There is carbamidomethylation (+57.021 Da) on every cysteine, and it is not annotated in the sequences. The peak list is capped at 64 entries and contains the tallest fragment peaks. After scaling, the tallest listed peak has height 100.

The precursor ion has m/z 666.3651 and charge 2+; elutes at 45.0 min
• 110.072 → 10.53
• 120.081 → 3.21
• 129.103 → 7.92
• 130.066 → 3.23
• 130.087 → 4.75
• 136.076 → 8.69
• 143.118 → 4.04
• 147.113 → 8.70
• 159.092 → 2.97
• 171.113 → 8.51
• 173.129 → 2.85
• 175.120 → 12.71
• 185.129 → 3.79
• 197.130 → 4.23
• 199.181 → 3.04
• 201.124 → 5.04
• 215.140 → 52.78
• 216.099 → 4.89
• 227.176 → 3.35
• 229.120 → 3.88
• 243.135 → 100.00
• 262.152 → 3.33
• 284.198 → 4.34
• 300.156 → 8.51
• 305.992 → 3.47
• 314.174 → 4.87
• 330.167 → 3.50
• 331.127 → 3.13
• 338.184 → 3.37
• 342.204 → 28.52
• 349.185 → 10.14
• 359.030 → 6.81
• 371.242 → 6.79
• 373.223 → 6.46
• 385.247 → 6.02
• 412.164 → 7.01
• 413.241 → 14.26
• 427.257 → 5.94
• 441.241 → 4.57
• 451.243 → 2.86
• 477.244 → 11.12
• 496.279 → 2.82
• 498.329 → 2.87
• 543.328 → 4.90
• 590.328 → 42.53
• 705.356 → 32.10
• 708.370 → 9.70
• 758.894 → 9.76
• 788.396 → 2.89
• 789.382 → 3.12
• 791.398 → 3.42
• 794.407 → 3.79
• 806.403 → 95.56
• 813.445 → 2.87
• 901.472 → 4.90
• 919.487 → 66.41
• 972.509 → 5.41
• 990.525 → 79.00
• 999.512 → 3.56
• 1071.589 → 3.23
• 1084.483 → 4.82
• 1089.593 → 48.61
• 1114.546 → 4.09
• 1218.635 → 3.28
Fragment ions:
y1 +R: 175.120
y2 +S: 262.152
y3 +S: 349.185
y4 +Q: 477.244
y5 +L: 590.328
y6 +D: 705.356
y7 +T: 806.403
y8 +L: 919.487
y9 +A: 990.525
y10 +V: 1089.593
y11 +E: 1218.635
b2 +LE: 243.135
b3 +V: 342.204
b4 +A: 413.241
y7-H2O: 788.396
y7-NH3: 789.382
y8-H2O: 901.472
y8-H2O++: 451.243
y9-H2O: 972.509
y10-H2O: 1071.589
a2: 215.140
a4: 385.247
int. VA-CO: 143.118
int. VA: 171.113
int. AL: 185.129
int. EV-CO: 201.124
int. QS: 216.099
int. EV: 229.120
int. VAL: 284.198
int. EVA: 300.156
int. LTD: 330.167
Best hit: LEVALTDLQSSR (high)
Calculated mass: 1330.7092 Da
Mass error: +4.8 ppm
Intensity explained: 80%
Organism: Homo sapiens

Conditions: Species: Homo sapiens. The fragmentation method was HCD.